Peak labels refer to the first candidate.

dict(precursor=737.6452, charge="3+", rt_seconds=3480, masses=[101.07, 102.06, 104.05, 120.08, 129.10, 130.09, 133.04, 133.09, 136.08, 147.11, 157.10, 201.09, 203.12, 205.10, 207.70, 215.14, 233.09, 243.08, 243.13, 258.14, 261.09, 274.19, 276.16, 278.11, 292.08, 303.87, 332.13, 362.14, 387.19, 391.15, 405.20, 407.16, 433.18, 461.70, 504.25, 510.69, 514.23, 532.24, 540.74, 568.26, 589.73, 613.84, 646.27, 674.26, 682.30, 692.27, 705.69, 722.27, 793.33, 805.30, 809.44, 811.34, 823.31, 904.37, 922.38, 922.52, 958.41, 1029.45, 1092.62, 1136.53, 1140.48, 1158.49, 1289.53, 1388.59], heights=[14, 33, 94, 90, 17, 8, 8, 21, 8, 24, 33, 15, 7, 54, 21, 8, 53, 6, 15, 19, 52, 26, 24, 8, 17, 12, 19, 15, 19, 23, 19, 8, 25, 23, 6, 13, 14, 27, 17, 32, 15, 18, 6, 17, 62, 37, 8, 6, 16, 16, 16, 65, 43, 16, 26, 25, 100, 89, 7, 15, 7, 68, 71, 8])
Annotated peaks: {"immonium E": 102.06, "immonium M": 104.05, "immonium F": 120.08, "y1-18": 129.10, "y1-17": 130.09, "immonium C(cam)": 133.04, "immonium Y": 136.08, "y1": 147.11, "internal EA": 201.09, "a2": 205.10, "b2": 233.09, "internal ME-18": 243.08, "y2-18": 258.14, "internal ME": 261.09, "y2": 276.16, "internal NY": 278.11, "internal C(cam)M": 292.08, "internal MEA": 332.13, "b3": 362.14, "y3-18": 387.19, "internal VC(cam)M": 391.15, "y3": 405.20, "internal ENY": 407.16, "b4": 433.18, "a5": 504.25, "b5-18": 514.23, "b5": 532.24, "y4": 568.26, "b6-18": 674.26, "y5": 682.30, "b6": 692.27, "y6-18": 793.33, "b7-18": 805.30, "y6": 811.34, "b7": 823.31, "b8-18": 904.37, "b8": 922.38, "y7": 958.41, "y8": 1029.45, "y9-18": 1140.48, "y9": 1158.49, "y10": 1289.53, "y11": 1388.59}
Match: TMEAVC(cam)MVMEAFENYEEK, 0.99
Elemental formula: C93H143N21O33S4
Calculated monoisotopic mass: 2209.9040 Da
Matched intensity: 81%
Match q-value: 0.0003
Protein match: von Willebrand factor A domain-containing protein 8 (VWA8, A3KMH1)
Location: 1738-1755
Species: Homo sapiens

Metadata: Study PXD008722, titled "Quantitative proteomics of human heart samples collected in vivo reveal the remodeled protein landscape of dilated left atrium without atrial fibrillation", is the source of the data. The sample originates from Homo sapiens. The proteins underwent trypsin digestion. For these measurements the instrument was Q Exactive and fragmentation was done by HCD.